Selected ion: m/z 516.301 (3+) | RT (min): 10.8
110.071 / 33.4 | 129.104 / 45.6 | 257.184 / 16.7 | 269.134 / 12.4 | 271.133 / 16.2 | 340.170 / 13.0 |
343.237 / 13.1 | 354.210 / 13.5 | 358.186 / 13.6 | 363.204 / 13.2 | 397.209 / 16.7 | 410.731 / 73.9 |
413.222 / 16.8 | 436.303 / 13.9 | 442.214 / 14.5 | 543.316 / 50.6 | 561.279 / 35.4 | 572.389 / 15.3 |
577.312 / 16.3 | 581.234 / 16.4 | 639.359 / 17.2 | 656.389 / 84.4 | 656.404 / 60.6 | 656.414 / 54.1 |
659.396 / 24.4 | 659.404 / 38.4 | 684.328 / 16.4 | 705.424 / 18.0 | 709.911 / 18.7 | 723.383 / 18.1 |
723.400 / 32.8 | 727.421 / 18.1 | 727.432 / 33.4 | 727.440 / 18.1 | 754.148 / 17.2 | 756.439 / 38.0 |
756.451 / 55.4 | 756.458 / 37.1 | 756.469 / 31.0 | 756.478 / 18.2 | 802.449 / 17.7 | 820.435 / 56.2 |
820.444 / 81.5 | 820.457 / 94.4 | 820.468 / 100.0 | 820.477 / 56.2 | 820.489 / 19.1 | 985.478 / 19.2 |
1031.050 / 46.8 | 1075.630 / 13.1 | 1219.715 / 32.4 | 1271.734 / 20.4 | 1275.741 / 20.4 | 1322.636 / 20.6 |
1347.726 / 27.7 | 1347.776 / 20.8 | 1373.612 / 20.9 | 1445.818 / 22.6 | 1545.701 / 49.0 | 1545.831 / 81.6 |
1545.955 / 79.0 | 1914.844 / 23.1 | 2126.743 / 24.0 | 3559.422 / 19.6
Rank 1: KEITALAPSTM[Oxidation]KIK [90%]
Modified residues: oxidation on M11
Calculated monoisotopic mass: 1545.8800 Da
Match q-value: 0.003
Precursor neutral mass: 1545.881 Da
Order taken from the database: E2-T4, S9-K14
Peak identities:
129.104,y1-H2O
343.237,a3
410.731,y7^2
543.316,b5
639.359,b6-NH3
656.404,b6
659.404,y6-CH4SO
709.911,y13^2
723.400,y6
727.432,b7
756.458,y7-CH4SO
802.449,y7-H2O
820.457,y7
1075.630,y10
1271.734,y12-H2O

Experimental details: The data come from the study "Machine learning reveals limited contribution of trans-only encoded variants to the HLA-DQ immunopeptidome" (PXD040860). The sample material stems from Homo sapiens. The sample: run type: fraction series; material: HLA-homozygous B lymphoblastoid cells; medium: RPMI with 15% fetal bovine serum and sodium pyruvate; extract: HLA-DQ-bound peptides (SPVL3 antibody affinity eluate); fraction: RP-HPLC fraction 19. No protease step here; the peptides were measured undigested. The peptides were measured on TripleTOF 5600.